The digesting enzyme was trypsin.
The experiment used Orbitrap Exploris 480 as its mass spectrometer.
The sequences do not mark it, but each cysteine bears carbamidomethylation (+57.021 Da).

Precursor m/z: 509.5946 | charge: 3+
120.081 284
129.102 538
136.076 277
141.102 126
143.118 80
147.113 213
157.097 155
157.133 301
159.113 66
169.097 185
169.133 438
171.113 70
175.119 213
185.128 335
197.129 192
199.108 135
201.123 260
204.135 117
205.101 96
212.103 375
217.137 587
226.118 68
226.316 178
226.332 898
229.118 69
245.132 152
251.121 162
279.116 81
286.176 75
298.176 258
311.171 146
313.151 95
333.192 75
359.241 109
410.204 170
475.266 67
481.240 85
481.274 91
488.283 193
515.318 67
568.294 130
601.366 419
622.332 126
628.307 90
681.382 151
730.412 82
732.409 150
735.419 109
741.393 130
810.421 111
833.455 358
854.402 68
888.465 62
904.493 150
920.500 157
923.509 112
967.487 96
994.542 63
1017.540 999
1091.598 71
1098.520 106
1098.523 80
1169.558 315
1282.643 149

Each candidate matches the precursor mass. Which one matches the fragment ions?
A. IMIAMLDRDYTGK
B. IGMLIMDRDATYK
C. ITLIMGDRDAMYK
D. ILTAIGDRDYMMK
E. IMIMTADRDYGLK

It is A, IMIAMLDRDYTGK.

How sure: almost certain, 99%
Peak annotations:
129.10 → y(1)-H2O
136.08 → imm. Y
147.11 → y(1)
204.14 → y(2)
217.14 → a(2)
245.13 → b(2)
854.40 → y(7)
967.49 → y(8)
1098.52 → y(9)
1169.56 → y(10)
1282.64 → y(11)
Apparently also in the isolation window: KISSVQSIVPALEIANAHR (4+, m/z 509.04): y(1) 175.12, b(5) 515.32, y(5) 568.29, y(6) 681.38, b(7) 730.41, y(7) 810.42, y(8) 923.51, y(9) 994.54, y(10) 1091.60